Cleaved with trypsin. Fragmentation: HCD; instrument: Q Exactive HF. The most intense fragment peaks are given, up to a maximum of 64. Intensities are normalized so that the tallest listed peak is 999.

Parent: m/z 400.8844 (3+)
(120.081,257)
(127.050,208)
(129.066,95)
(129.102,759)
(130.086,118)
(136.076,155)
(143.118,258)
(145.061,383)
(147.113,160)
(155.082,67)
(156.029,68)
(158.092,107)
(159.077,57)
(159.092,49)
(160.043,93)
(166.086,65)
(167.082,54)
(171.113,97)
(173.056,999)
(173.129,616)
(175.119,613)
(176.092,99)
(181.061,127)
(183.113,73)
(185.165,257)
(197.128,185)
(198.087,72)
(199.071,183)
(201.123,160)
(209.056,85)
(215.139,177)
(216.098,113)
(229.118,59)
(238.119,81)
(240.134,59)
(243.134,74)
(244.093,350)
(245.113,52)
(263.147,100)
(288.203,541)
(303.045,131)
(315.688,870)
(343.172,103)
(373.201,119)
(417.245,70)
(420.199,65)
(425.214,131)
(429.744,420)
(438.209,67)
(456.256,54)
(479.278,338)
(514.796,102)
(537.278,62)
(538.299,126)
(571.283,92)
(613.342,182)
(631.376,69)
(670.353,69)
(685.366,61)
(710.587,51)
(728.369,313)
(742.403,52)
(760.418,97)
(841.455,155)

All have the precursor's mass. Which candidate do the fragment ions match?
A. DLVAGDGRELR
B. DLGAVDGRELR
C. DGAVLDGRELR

C, which is DGAVLDGRELR. Matching the b and y ions to the spectrum gives 7 for A, 7 for B and 10 for C.

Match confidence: 99%
Ions assigned:
129.066 → internal GA
143.118 → internal AV-CO
145.061 → a(2)
158.092 → y(1)-NH3
171.113 → internal AV
173.056 → b(2)
175.119 → y(1)
201.123 → internal LD-CO
215.139 → internal EL-CO
216.098 → a(3)
229.118 → internal LD
243.134 → internal EL
244.093 → b(3)
288.203 → y(2)
315.688 → y(5)²⁺
343.172 → internal GRE
373.201 → y(6)²⁺
417.245 → y(3)
429.744 → y(7)²⁺
456.256 → internal GREL
479.278 → y(8)²⁺
514.796 → y(9)²⁺
613.342 → y(5)-NH3
728.369 → y(6)-NH3
841.455 → y(7)-NH3